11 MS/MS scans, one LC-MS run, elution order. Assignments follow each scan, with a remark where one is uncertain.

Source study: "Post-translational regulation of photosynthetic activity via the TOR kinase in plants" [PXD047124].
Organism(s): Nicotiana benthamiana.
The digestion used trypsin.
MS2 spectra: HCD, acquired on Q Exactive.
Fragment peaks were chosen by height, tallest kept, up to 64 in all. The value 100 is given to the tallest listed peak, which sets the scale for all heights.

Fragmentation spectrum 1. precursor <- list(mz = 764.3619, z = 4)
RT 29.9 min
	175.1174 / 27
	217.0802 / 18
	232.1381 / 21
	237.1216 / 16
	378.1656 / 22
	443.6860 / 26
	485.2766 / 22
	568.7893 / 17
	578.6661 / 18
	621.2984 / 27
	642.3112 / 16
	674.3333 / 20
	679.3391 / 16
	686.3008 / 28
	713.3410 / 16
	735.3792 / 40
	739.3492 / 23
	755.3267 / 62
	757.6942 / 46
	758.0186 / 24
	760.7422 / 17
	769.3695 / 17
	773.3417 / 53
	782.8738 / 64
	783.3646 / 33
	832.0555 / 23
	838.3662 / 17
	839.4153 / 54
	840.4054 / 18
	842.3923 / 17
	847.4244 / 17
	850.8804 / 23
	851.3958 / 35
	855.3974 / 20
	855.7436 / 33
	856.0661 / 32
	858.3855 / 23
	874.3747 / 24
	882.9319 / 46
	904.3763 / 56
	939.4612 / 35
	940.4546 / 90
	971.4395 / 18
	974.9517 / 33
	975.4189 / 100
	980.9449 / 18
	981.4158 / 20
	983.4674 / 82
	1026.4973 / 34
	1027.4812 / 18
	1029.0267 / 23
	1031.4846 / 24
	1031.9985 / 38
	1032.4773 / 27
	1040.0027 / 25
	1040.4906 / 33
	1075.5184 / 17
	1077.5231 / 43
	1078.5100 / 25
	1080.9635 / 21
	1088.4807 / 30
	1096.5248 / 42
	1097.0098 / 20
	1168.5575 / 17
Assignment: RDADEVSMALSNSISSEALHGDISQHQR at M+1
Estimated probability: 85%
Competing matches: -
Monoisotopic mass: 3052.4268 Da
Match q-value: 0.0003
Ions assigned: 175.12 is y1, 940.45 is y8, 1077.52 is y9, 739.35 is y13^2+, 782.87 is y14^2+, 839.42 is y15^2+, 882.93 is y16^2+, 983.47 is y18^2+, 1040.00 is y19^2+, 1075.52 is y20^2+, 686.30 is b6, 773.34 is b7, 904.38 is b8, 975.42 is b9, 1088.48 is b10, 974.95 is y18-NH3^2+, 1031.48 is y19-NH3^2+, 755.33 is b7-H2O, 378.17 is b7-H2O^2+, 443.69 is b8-H2O^2+, 217.08 is internal SE

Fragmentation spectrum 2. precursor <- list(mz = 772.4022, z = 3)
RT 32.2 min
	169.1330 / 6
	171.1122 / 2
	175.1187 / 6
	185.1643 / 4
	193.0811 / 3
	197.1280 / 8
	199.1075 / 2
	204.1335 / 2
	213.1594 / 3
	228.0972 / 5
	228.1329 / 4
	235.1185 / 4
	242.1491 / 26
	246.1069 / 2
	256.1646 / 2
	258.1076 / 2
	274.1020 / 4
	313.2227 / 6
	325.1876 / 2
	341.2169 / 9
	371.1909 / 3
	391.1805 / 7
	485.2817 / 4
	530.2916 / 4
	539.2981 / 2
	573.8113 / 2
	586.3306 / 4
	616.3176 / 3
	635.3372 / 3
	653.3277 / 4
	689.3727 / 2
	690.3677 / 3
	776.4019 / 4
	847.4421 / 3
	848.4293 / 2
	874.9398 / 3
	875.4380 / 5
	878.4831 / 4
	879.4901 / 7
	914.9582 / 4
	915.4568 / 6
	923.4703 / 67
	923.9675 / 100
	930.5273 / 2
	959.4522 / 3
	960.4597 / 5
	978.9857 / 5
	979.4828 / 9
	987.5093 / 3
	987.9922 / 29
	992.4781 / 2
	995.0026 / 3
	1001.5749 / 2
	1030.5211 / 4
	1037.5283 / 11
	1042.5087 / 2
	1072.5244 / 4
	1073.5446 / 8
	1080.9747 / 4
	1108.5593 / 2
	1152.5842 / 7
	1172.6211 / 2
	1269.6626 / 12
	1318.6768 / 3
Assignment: VGVASVM(ox)SHISTGGGASLELLEGK
Estimated probability: 35%
Competing matches: -
Ions assigned: 204.13 is y2, 1318.68 is y14, 995.00 is y20^2+, 1030.52 is y21^2+, 1108.56 is y23^2+, 256.16 is b3, 776.40 is y16-NH3^2+

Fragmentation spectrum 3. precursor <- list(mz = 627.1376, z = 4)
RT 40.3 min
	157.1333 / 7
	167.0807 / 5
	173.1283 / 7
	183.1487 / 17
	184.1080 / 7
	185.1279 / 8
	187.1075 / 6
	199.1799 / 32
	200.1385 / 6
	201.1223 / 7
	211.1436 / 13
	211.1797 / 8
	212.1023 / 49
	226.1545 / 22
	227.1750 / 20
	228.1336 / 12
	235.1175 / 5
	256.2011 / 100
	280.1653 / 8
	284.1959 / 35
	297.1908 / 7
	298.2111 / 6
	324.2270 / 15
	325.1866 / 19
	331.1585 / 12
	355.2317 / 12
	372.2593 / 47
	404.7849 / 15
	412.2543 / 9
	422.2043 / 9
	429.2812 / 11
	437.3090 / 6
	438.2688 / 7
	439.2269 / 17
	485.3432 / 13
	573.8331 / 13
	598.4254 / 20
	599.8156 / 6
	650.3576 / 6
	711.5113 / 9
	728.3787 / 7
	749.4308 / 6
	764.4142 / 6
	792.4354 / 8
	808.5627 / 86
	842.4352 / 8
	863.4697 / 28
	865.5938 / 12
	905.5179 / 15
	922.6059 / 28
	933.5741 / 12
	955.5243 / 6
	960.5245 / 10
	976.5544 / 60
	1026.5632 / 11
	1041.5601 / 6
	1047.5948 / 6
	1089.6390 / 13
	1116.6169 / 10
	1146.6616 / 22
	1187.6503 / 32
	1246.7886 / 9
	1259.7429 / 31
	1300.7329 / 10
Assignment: (cam)-LLAGVTIAHGGVLPNINPILLPKK
Estimated probability: 55%
Competing matches: LLAGVTIAH(cam)GGVLPNINPILLPKK (10%)
The site of the modification is ambiguous.
Ions assigned for the leading candidate: 372.26 is y3, 485.34 is y4, 598.43 is y5, 711.51 is y6, 808.56 is y7, 404.78 is y7^2+, 922.61 is y8, 1246.79 is y11, 284.20 is b2, 355.23 is b3, 412.25 is b4, 1047.59 is b11, 1146.66 is b12, 573.83 is b12^2+, 1259.74 is b13, 256.20 is a2, 157.13 is internal LA-CO, 173.13 is internal VT-CO, 183.15 is internal LP-CO, 184.11 is internal PN-CO, 185.13 is internal LA, 199.18 is internal IL-CO, 200.14 is internal NI-CO, 201.12 is internal VT, 211.14 is internal LP, 212.10 is internal PN, 226.15 is internal PK, 227.18 is internal IL, 228.13 is internal NI, 324.23 is internal PIL, 325.19 is internal LPN, 437.31 is internal PILL, 438.27 is internal LPNI, 439.23 is internal PNIN

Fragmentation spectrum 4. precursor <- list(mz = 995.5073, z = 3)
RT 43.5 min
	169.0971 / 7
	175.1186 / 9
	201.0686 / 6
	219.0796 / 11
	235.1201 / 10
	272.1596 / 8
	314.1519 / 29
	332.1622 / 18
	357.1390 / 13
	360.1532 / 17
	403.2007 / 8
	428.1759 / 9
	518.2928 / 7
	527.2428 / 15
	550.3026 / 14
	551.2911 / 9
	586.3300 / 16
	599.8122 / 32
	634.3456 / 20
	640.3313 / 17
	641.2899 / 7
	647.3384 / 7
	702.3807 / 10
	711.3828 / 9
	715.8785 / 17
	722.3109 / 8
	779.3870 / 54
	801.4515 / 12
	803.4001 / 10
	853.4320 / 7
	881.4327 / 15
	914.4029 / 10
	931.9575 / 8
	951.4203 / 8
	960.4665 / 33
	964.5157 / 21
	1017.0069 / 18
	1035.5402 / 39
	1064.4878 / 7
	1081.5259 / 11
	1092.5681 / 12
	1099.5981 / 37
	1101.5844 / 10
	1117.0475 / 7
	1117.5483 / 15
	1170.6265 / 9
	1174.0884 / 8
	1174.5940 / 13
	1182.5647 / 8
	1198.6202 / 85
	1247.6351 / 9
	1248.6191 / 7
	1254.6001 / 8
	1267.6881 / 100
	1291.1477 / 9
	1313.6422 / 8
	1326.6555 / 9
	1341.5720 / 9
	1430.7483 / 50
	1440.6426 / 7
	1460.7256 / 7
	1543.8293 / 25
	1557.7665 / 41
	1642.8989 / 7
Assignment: MSIASFYNPGSDAVIYPAPELLEKENK at M+1
Estimated probability: 45%
Competing matches: MSLASFYNPGSDAVIYPAPELLEKENK at M+1 (45%)
The I/L forms fit the peaks equally well.
Ions assigned for the leading candidate: 518.29 is y4, 647.34 is y5, 1099.60 is y9, 550.30 is y9^2+, 1170.63 is y10, 1267.69 is y11, 634.35 is y11^2+, 1430.75 is y12, 715.88 is y12^2+, 1543.83 is y13, 1642.90 is y14, 1035.54 is y19^2+, 1092.57 is y20^2+, 1174.09 is y21^2+, 1247.64 is y22^2+, 1291.15 is y23^2+, 1326.66 is y24^2+, 219.08 is b2, 332.16 is b3, 403.20 is b4, 914.40 is b8, 1341.57 is b13, 1440.64 is b14, 201.07 is b2-H2O, 314.15 is b3-H2O, 169.10 is internal PA, 272.16 is internal SIA, 357.14 is internal PGSD, 428.18 is internal PGSDA, 527.24 is internal PGSDAV, 1174.59 is y21^2+ iso1

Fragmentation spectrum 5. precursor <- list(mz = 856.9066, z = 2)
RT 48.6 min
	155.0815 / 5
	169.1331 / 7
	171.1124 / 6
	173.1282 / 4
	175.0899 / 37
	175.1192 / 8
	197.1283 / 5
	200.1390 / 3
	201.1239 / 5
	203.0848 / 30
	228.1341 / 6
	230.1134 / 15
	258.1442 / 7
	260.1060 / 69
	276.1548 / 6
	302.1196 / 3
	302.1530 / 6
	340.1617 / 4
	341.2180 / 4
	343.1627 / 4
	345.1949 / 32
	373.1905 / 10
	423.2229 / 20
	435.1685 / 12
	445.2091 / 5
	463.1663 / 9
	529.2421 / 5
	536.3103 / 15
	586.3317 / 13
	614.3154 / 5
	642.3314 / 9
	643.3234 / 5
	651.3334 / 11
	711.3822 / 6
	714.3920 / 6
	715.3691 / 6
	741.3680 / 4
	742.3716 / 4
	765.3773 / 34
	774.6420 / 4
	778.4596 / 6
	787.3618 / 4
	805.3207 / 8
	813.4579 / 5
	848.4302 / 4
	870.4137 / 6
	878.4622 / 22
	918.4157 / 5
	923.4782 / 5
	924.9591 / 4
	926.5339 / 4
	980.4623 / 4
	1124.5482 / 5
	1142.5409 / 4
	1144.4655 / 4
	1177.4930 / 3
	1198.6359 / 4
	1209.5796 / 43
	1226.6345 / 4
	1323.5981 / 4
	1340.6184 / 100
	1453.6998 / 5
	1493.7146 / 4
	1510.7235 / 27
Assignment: AMGIMN(-nh3)SFINDIFEK
Estimated probability: 70%
Competing matches: -
Ions assigned: 276.15 is y2, 423.22 is y3, 536.31 is y4, 651.33 is y5, 765.38 is y6, 878.46 is y7, 1209.58 is y10, 1340.62 is y11, 1453.70 is y12, 1510.72 is y13, 203.08 is b2, 260.11 is b3, 373.19 is b4, 1177.49 is b11, 258.14 is y2-H2O, 1323.60 is y11-NH3, 175.09 is a2, 345.19 is a4, 171.11 is internal GI, 200.14 is internal IN-CO, 228.13 is internal IN, 302.15 is internal MGI, 343.16 is internal IND, 445.21 is internal N(-nh3)SFI, 463.17 is internal MN(-nh3)SF

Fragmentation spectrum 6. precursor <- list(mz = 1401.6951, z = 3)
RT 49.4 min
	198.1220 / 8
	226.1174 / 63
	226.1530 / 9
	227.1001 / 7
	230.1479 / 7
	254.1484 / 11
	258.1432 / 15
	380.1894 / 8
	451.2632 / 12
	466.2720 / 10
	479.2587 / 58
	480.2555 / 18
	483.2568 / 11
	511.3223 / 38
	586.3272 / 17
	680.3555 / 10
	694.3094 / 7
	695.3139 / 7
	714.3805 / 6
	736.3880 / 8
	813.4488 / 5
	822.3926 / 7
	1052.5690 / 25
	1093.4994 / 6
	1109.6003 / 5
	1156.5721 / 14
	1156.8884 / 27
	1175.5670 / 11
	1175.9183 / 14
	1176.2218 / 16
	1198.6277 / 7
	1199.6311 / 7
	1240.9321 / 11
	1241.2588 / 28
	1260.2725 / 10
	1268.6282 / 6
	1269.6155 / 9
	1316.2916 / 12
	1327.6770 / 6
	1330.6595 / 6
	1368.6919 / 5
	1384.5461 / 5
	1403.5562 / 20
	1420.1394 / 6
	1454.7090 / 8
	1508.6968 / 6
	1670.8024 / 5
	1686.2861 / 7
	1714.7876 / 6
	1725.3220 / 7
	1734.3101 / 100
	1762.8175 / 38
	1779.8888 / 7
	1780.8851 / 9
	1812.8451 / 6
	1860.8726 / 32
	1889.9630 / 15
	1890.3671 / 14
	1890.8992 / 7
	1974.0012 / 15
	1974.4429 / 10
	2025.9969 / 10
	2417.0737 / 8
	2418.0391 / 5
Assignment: (cam)-VTPQPGVPPEEAGAAVAAESSTGTWTTVWTDGLTSLDRYK
Estimated probability: 30%
Competing matches: -
Ions assigned: 466.27 is y3, 1052.57 is y9, 1268.63 is y11, 1454.71 is y12, 1734.31 is y33^2+, 1860.87 is y36^2+, 258.14 is b2, 483.26 is b4, 736.39 is b7, 2026.00 is y17-NH3, 1725.32 is y33-H2O^2+, 230.15 is a2, 254.15 is internal PGV, 380.19 is internal PQPG, 479.26 is internal PQPGV

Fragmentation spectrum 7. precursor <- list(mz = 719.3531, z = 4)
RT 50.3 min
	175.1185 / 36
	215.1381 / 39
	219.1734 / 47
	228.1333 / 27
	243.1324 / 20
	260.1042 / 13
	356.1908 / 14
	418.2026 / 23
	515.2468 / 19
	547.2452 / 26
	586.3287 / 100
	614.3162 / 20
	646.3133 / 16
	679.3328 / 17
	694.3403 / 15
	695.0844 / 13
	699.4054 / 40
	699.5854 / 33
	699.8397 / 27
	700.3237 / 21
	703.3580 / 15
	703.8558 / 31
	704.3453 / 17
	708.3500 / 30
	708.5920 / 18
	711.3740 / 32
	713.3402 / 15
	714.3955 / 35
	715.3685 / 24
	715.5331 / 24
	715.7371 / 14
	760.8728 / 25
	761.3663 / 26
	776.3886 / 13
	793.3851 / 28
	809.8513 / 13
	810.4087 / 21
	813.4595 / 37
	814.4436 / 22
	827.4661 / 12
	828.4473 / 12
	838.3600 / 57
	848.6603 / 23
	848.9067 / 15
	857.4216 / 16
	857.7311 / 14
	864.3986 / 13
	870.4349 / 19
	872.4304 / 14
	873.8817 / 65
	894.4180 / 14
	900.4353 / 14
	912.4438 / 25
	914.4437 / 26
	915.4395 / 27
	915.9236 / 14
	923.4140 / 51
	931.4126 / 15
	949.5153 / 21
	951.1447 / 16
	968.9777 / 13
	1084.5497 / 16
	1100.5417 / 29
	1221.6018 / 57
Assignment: unknown

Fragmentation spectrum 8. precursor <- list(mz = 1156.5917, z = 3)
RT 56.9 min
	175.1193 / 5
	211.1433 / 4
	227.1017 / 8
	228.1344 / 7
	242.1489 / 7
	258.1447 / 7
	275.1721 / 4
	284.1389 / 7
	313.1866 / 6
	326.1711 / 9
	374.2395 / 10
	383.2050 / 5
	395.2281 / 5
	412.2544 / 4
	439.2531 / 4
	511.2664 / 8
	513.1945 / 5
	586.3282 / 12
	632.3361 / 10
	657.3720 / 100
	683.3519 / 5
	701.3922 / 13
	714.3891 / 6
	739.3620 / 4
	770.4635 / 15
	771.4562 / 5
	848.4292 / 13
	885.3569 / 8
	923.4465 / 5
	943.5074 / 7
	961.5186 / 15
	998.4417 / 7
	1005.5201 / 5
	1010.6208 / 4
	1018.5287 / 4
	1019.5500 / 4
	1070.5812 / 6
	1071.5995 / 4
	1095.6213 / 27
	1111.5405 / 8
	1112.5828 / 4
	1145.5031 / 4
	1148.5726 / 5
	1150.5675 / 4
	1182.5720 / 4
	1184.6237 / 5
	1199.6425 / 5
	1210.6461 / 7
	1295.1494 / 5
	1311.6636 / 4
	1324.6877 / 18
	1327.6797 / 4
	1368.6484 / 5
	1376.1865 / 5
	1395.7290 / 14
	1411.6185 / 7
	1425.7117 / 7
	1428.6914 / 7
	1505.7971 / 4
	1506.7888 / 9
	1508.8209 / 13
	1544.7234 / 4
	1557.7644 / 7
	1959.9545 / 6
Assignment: QLAVMSAFIGPDQDATEALLANDPEVLPWVQK at M+1
Estimated probability: 98%
Competing matches: -
Monoisotopic mass: 3465.7490 Da
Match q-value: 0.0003
Ions assigned: 275.17 is y2, 374.24 is y3, 657.37 is y5, 770.46 is y6, 1095.62 is y9, 1210.65 is y10, 1324.69 is y11, 1395.73 is y12, 1508.82 is y13, 242.15 is b2, 313.19 is b3, 412.25 is b4, 848.43 is b8, 961.52 is b9, 1018.53 is b10, 1544.72 is b15, 258.14 is y2-NH3, 395.23 is b4-NH3, 683.35 is b7-H2O, 943.51 is b9-H2O, 1150.57 is precursor-NH3^3+, 211.14 is internal LP, 227.10 is internal PE, 228.13 is internal VQ, 284.14 is internal PW, 326.17 is internal PEV, 383.21 is internal PWV, 439.25 is internal PEVL, 511.27 is internal PWVQ

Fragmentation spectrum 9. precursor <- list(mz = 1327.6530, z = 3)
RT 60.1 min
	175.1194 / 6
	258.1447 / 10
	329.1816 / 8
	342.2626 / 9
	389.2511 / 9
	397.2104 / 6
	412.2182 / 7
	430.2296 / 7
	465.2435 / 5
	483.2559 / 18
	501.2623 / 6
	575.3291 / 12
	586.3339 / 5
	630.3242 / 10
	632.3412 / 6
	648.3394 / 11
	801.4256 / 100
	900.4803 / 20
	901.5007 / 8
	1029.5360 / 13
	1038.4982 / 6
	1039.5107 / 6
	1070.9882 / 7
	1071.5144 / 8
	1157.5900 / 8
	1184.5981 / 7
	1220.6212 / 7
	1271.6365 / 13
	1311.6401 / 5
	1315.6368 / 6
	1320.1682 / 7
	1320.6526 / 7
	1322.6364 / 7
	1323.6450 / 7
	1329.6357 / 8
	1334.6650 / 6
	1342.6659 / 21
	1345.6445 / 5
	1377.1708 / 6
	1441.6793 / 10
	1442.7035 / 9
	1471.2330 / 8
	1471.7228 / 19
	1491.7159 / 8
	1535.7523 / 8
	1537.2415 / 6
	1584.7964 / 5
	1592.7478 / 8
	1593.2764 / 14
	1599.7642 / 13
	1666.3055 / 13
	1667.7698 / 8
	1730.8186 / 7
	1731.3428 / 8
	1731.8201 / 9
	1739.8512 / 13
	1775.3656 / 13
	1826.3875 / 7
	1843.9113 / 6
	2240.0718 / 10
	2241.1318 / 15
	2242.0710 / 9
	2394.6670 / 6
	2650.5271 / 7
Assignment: SGLATAFFNEGNLSMAKPLADLMQEANQEVPEWLTR at M+2
Estimated probability: 99%
Competing matches: -
Monoisotopic mass: 3977.9292 Da
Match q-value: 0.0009
Ions assigned: 175.12 is y1, 389.25 is y3, 575.33 is y4, 801.43 is y6, 900.48 is y7, 1029.54 is y8, 1157.59 is y9, 1271.64 is y10, 1342.67 is y11, 1471.72 is y12, 1599.76 is y13, 1730.82 is y14, 1843.91 is y15, 2240.07 is y19, 1184.60 is y20^2+, 1442.70 is y25^2+, 1471.23 is y26^2+, 1535.75 is y27^2+, 1592.75 is y28^2+, 1666.31 is y29^2+, 1775.37 is y31^2+, 258.14 is b3, 329.18 is b4, 430.23 is b5, 501.26 is b6, 648.34 is b7, 1038.50 is b10, 1322.64 is b13, 1739.85 is b17, 1320.17 is y23-H2O^2+, 1320.65 is y23-NH3^2+, 1377.17 is y24-NH3^2+, 1731.34 is y30-NH3^2+, 412.22 is b5-H2O, 483.26 is b6-H2O, 630.32 is b7-H2O, 1345.64 is b26-H2O^2+, 397.21 is internal PLAD, 1039.51 is b10 iso1, 1323.65 is b13 iso1, 1731.82 is y14 iso1

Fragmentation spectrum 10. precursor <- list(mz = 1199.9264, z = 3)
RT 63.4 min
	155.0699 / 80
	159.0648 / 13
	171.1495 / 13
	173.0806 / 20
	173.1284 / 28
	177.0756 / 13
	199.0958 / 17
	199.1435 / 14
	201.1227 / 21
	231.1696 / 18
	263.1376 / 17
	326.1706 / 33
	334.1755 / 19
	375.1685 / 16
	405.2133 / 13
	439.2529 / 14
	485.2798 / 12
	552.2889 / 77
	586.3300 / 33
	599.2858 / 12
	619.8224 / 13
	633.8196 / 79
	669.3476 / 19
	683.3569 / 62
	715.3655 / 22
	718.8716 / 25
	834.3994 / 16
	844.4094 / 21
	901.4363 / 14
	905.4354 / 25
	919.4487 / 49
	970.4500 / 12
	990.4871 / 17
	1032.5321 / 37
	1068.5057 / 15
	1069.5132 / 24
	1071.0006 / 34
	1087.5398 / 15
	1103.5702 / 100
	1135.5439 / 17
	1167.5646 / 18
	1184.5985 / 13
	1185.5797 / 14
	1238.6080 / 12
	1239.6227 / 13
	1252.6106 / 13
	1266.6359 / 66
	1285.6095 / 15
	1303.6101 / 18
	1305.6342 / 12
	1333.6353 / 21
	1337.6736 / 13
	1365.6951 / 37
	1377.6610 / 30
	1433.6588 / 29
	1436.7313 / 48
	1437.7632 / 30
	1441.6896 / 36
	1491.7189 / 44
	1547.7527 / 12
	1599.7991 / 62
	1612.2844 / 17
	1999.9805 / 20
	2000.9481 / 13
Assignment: VVGEKDQYIAYVAYPLDLFEEGSVTNMFTSIV
Estimated probability: 90%
Competing matches: -
Monoisotopic mass: 3596.7637 Da
Mass error: -1.7 ppm
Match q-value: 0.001
Ions assigned: 231.17 is y2, 199.14 is b2, 919.45 is b8, 1032.53 is b9, 1103.57 is b10, 552.29 is b10^2+, 1266.64 is b11, 633.82 is b11^2+, 1365.70 is b12, 683.36 is b12^2+, 1436.73 is b13, 718.87 is b13^2+, 1599.80 is b14, 901.44 is b8-H2O, 1285.61 is b23-NH3^2+, 171.15 is a2, 173.13 is internal VT-CO, 201.12 is internal VT, 263.14 is internal YV, 326.17 is internal PLD, 334.18 is internal AYV, 405.21 is internal QYI, 439.25 is internal PLDL, 715.37 is internal PLDLFE

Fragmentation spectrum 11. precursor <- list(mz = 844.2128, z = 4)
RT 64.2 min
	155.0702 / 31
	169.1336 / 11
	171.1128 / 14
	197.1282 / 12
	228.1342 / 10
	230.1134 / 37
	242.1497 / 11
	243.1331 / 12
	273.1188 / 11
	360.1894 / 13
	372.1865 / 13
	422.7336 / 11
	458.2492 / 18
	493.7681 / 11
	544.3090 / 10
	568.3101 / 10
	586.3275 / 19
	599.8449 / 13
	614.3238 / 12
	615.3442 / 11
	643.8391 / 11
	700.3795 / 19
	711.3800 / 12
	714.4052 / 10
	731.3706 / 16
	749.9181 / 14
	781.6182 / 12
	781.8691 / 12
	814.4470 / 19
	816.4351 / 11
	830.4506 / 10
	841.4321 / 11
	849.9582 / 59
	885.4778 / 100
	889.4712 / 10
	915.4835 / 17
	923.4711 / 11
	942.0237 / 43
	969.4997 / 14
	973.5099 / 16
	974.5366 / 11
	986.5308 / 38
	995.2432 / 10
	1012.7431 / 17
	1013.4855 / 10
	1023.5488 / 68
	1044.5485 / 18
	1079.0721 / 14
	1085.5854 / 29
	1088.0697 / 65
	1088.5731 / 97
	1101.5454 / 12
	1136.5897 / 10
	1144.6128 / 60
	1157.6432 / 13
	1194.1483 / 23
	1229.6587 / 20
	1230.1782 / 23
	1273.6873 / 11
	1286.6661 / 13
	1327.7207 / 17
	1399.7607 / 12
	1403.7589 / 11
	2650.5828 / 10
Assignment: VGSGAPVYLAAVLEYLAAEVLELAGNAARDNKK at M+1
Estimated probability: 99%
Competing matches: -
Monoisotopic mass: 3371.8089 Da
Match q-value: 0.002
Ions assigned: 973.51 is y9, 1044.55 is y10, 1157.64 is y11, 1286.67 is y12, 643.84 is y12^2+, 1399.76 is y13, 700.38 is y13^2+, 749.92 is y14^2+, 814.45 is y15^2+, 849.96 is y16^2+, 885.48 is y17^2+, 942.02 is y18^2+, 1023.55 is y19^2+, 1088.07 is y20^2+, 1144.61 is y21^2+, 1194.15 is y22^2+, 1229.66 is y23^2+, 372.19 is b5, 568.31 is b7, 731.37 is b8, 915.48 is b10, 986.53 is b11, 1085.59 is b12, 1327.72 is b14, 841.43 is y16-NH3^2+, 1079.07 is y20-H2O^2+, 169.13 is internal PV-CO, 171.11 is internal AV, 197.13 is internal PV, 242.15 is internal AAV, 243.13 is internal LE, 273.12 is internal GSGA, 360.19 is internal PVY, 544.31 is internal PVYLA, 615.34 is internal PVYLAA, 1088.57 is y20^2+ iso1